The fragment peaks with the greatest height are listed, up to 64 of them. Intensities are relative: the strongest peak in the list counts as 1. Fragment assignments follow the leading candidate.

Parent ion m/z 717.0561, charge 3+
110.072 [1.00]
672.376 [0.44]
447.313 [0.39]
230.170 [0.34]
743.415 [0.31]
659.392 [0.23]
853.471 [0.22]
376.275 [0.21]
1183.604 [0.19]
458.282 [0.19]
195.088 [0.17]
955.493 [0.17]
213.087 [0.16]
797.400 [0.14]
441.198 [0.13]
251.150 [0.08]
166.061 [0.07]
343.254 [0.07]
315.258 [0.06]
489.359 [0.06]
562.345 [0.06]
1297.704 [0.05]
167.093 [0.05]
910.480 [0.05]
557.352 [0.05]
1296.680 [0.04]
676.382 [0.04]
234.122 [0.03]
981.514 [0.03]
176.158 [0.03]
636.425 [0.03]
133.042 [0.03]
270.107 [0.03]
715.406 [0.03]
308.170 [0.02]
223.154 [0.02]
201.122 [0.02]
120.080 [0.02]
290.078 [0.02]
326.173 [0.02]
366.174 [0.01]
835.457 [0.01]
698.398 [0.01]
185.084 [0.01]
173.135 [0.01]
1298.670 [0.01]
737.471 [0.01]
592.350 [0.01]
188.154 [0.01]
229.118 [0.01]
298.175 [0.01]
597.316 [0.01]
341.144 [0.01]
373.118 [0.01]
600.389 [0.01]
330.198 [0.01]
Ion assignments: 376.275 is y1; 447.313 is y2; 562.345 is y3; 659.392 is y4; 330.198 is y4++; 853.471 is y6; 343.254 is b1; 458.282 is b2; 557.352 is b3; 672.376 is b4; 743.415 is b5; 955.493 is b7; 1183.604 is b9; 1296.680 is b10; 698.398 is y5-H2O; 835.457 is y6-H2O; 315.258 is a1; 167.093 is HG-CO internal; 195.088 is HG internal; 201.122 is DI-CO internal; 213.087 is PD internal; 223.154 is IH-CO internal; 229.118 is DI internal; 251.150 is IH internal; 270.107 is GPD internal; 308.170 is IHG internal; 326.173 is PDI internal; 341.144 is GPDA internal; 366.174 is DIH internal; 441.198 is PDID internal; 110.072 is imm H; 230.170 is whole tag
Top hit: [TMT6plex]-IDVDAPDIDIHGPDAK[TMT6plex]
Match confidence: near certain, 99%
Alternative assignments: none
Modifications: a TMT 6/10/11-plex tag on the N-terminus and a TMT 6/10/11-plex tag on K16
Theoretical neutral mass: 2148.1468 Da
Precursor mass error: -0.2 ppm
Matched intensity: 86%
Precursor neutral mass: 2148.146 Da

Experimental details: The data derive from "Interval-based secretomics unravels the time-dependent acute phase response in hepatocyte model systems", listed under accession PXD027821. The analysed material came from Homo sapiens. Experimental condition: material: secretome (cell culture supernatant). The sample was digested using trypsin. Which instrument? Q Exactive.